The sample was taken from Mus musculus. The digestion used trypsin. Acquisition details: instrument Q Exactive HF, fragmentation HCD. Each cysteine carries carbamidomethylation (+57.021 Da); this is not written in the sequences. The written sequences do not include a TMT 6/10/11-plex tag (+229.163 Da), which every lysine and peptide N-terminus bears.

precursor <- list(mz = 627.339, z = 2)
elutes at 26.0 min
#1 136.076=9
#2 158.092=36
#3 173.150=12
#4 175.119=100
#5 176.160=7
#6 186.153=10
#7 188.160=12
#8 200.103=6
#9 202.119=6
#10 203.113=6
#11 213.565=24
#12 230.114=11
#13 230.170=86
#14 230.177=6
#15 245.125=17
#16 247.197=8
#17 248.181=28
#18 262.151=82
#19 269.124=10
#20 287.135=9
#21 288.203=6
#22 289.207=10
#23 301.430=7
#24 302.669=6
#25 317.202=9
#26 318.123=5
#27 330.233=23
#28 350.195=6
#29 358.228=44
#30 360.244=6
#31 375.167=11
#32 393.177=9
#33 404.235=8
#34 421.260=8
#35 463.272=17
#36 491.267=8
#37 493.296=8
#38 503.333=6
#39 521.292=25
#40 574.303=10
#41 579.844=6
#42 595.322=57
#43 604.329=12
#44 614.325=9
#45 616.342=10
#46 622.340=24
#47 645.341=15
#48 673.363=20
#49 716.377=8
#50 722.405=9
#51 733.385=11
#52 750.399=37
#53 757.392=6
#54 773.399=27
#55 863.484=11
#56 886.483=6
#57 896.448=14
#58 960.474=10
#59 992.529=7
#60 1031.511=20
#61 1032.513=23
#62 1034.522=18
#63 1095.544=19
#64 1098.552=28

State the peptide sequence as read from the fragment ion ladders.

In neutral form, the 2+ precursor at m/z 627.339 has a mass of 1252.663 Da.

y ions in order from the C-terminus, measured from water plus a proton (19.018):
y1 175.119: +156.101 = R
y2 262.151: +87.032 = S
y 733.385: +471.234 = a stretch of undetermined residues
y 896.448: +163.063 = Y
How far from the last y ion to MH+? 357.22 = Q with the terminal +229.16

Take a proton (1.007) as the start and read the b series from the N-terminus:
b1 358.228: +357.221 = Q with the terminal +229.16
b2 521.292: +163.064 = Y
b3 622.340: +101.048 = T
b4 750.399: +128.059 = Q
b5 863.484: +113.085 = L/I
b6 992.529: +129.045 = E
End of the b ladder to MH+ - H2O: 243.13 = maybe R + S; order not shown

QYTQLESR, calculated mass 1252.661 Da, is the peptide that was matched. Note that the steps do not separate L from I.

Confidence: high
Ions assigned: 136.076 = imm Y; 158.092 = y1-NH3; 175.119 = y1; 202.119 = internal TQ-CO; 230.114 = internal TQ; 230.170 = whole tag; 245.125 = y2-NH3; 262.151 = y2; 330.233 = a1; 358.228 = b1; 375.167 = internal YTQ-H2O; 393.177 = internal YTQ; 493.296 = a2; 521.292 = b2; 604.329 = b3-H2O; 614.325 = y5-H2O; 622.340 = b3; 722.405 = a4; 733.385 = y6; 750.399 = b4; 863.484 = b5; 896.448 = y7; 992.529 = b6